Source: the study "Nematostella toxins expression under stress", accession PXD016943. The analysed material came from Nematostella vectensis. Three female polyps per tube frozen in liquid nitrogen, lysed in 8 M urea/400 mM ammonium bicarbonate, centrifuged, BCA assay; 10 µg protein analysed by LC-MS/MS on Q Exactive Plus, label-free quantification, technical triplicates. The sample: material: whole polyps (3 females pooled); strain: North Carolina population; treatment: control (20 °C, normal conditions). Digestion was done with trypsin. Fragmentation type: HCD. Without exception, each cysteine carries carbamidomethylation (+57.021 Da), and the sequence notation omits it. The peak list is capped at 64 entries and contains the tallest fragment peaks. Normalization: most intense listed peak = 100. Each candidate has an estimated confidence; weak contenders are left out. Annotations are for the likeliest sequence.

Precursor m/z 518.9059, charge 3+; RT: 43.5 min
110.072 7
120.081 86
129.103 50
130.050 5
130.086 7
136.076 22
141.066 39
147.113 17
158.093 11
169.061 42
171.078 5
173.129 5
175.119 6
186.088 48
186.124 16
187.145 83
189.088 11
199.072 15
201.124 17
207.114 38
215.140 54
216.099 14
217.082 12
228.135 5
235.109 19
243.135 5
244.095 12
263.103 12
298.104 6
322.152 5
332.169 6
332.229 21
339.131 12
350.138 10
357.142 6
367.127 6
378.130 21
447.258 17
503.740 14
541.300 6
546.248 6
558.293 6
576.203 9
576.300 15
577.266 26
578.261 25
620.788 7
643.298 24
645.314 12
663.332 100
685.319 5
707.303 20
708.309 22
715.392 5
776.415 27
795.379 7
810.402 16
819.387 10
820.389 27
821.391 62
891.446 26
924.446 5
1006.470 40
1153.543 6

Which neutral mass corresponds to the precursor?
Multiplying (m/z − 1.00728) by 3 gives a neutral mass of 1553.696 Da.

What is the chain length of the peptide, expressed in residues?
Peptide length = 14 residues.

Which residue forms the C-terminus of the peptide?
Lysine, written K.

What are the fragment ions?
147.113 is y1+ +K; 332.229 is y3+ +GK; 447.258 is y4+ +D; 576.300 is y5+ +E; 663.332 is y6+ +S; 332.169 is y6++; 776.415 is y7+ +I; 891.446 is y8+ +D; 1006.470 is y9+ +D; 503.740 is y9++; 1153.543 is y10+ +F; 577.266 is y10++; 620.788 is y11++ +S; 685.319 is y12++ +E; 186.088 is b2+ +AN; 129.103 is y1-H2O+; 130.086 is y1-NH3+; 558.293 is y5-H2O+; 645.314 is y6-H2O+; 169.061 is b2-NH3+; 298.104 is b3-NH3+; 158.093 is a2+; 173.129 is int. IS-CO; 186.124 is int. GK; 189.088 is int. ES-CO; 199.072 is int. ES-H2O; 201.124 is int. IS; 207.114 is int. SF-CO; 216.099 is int. NE-CO; 217.082 is int. ES; 235.109 is int. SF; 244.095 is int. NE; 263.103 is int. FD; 350.138 is int. SFD; 378.130 is int. FDD; 120.081 is imm F

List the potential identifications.
ANESFDDISEDGKK 0.99

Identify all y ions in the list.
y1, y3, y4, y5, y6, y7, y8, y9, y10, y11 and y12.

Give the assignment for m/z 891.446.
The peak at m/z 891.446 is y8+: the last 8 residues (DISEDGKK), charge 1+.

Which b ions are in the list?
b2.